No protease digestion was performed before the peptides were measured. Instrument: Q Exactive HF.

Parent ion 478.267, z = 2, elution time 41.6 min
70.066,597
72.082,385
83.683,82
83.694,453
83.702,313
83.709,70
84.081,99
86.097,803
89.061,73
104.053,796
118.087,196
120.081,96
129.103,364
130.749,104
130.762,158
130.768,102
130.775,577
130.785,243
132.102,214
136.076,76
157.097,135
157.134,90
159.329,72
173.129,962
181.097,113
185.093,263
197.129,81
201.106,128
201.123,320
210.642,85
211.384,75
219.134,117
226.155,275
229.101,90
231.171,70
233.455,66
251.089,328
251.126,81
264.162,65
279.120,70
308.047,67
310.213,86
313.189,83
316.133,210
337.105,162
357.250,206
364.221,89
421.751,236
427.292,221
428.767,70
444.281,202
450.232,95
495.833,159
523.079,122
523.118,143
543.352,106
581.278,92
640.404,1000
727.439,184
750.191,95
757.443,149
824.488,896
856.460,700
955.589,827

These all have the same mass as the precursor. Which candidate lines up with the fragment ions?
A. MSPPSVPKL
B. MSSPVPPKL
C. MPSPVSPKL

MPSPVSPKL, option C.

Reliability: 99%
Annotation:
- y1, 132.102
- y3, 357.250
- y4, 444.281
- y5, 543.352
- y6, 640.404
- y7, 727.439
- y7(2+), 364.221
- y8, 824.488
- b2, 229.101
- b3, 316.133
- b6-18, 581.278
- a2, 201.106
- int. SPK, 313.189
- immonium P, 70.066
- immonium V, 72.082
- immonium K-17, 84.081
- immonium L/I, 86.097
- immonium M, 104.053